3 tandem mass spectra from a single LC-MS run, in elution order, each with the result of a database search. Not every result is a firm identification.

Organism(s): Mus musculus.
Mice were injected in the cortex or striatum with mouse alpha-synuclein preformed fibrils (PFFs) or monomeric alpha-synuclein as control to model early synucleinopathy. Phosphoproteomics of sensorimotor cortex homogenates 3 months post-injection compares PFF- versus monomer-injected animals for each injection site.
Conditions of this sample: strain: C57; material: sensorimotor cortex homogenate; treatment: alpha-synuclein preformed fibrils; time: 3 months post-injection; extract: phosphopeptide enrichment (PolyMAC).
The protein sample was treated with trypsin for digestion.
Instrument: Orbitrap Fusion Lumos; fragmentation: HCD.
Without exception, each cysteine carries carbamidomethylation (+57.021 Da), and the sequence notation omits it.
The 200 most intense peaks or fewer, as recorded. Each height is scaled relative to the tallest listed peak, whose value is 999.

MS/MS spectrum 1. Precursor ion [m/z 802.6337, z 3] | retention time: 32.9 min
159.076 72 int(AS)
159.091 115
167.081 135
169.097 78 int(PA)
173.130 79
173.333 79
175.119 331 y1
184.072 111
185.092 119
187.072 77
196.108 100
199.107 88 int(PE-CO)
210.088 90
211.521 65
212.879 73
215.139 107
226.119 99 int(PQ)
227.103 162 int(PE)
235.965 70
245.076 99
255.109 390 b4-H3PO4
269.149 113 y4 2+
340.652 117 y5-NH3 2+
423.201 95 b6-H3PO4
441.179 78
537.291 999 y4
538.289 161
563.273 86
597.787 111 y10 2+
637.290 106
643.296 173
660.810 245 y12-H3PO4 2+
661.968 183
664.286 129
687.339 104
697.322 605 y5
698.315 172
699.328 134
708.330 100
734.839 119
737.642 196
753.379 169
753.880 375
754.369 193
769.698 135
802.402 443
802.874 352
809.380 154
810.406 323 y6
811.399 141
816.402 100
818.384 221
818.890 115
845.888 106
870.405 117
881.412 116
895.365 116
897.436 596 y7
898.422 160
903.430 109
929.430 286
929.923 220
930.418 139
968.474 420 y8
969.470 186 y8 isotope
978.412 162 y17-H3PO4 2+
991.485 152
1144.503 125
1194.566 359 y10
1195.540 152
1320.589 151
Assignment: AGGS[+79.9663]PAS[+79.9663]YHGS[+79.9663]PEASLCPQHR [weak, 50%]; else AGGS[+79.9663]PASY[+79.9663]HGS[+79.9663]PEASLCPQHR [weak, 45%]
Protein match: MKIAA1065 protein (Epn2, Q69ZS5); Residues: 207-227; Organism: Mus musculus; Observed mass: 2404.879 Da

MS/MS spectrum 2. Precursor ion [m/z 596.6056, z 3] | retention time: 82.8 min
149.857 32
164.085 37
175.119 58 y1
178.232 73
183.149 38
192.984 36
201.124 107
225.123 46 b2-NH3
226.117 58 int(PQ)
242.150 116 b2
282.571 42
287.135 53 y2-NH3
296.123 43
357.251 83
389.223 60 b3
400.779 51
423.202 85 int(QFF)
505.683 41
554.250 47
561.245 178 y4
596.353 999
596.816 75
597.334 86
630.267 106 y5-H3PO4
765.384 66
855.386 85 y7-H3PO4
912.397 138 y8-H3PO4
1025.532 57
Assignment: LQFFQIGPQS[+79.9663]PCER picked at isotope +1 [very strong, 98%]
Modifications: phosphorylation on S10; Molecular formula: C76H116N21O25PS; Monoisotopic mass: 1785.7910 Da; Bond coverage: 4 of 13; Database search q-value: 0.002; Protein match: Ankyrin 3, epithelial (Ank3, A0A087WRP9); Residues: 123-136; Organism: Mus musculus; Observed mass: 1786.795 Da (M+1 peak); Order not fixed by the main ion series: L1-Q2, F4-S10, P11-E13

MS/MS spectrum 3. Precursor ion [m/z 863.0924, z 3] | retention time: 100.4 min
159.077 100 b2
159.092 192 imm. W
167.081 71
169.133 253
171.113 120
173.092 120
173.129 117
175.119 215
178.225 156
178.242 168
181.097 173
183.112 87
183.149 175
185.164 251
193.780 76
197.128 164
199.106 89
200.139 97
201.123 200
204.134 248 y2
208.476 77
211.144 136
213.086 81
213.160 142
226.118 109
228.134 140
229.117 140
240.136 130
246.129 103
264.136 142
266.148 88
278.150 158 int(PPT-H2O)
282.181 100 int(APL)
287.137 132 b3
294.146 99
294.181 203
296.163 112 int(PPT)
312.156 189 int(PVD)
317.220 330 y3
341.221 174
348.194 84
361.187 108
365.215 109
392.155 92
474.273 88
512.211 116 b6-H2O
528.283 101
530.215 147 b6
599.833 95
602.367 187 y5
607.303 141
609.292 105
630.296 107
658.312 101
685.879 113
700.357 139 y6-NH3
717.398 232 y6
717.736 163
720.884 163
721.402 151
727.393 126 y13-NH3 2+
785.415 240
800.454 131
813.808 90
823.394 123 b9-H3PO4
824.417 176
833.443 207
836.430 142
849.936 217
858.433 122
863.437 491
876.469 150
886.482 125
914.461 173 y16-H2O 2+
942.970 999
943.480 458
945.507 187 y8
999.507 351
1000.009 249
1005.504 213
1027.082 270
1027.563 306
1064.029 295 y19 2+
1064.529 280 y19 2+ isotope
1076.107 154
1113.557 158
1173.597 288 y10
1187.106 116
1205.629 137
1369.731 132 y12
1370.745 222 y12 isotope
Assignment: TGQGDAPLT[+79.9663]PPTPVDLDLDWVLGK picked at isotope +2 [weak, 50%]; else TGQGDAPLTPPT[+79.9663]PVDLDLDWVLGK picked at isotope +2 [weak, 45%]
Protein match: Phosphoribosylformylglycinamidine synthase (Pfas, Q5SUR0); Residues: 611-634; Organism: Mus musculus; Observed mass: 2586.255 Da (M+2 peak)